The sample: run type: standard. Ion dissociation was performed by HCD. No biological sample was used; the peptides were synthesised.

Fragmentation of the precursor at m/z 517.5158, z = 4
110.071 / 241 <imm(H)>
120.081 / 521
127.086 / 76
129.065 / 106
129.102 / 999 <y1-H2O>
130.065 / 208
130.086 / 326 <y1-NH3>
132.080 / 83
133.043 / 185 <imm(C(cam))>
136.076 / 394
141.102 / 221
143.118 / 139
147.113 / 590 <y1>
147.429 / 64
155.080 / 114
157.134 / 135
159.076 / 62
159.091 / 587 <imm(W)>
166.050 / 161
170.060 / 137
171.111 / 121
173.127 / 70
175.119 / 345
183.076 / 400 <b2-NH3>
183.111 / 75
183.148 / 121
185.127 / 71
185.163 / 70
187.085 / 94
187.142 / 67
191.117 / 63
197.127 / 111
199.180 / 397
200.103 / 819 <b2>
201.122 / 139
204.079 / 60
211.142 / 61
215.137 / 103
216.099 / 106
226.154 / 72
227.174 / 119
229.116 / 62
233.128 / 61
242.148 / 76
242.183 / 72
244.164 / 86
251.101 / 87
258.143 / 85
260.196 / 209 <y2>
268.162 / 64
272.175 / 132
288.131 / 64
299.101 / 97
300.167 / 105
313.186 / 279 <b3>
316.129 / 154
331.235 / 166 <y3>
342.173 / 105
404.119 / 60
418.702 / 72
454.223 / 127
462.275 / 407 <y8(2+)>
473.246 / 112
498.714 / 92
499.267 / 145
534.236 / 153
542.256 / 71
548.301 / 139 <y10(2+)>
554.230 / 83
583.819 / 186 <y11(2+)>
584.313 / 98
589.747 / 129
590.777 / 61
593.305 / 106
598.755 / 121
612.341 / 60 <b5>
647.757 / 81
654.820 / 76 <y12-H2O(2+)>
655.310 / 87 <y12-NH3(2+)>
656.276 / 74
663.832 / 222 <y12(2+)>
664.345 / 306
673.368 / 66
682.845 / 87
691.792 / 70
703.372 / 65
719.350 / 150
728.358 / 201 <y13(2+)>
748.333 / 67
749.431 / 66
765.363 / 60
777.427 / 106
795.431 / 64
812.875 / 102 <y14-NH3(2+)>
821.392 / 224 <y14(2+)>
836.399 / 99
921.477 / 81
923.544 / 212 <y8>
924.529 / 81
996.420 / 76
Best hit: AQIIWEC[Carbamidomethyl]AGDHRVAEALK
Assignment confidence: 0.99
Mods: carbamidomethylation on C7; Elemental formula: C90H143N27O27S; Precursor mass error: -1.3 ppm; Share of listed intensity explained: 43%; Precursor neutral mass: 2066.034 Da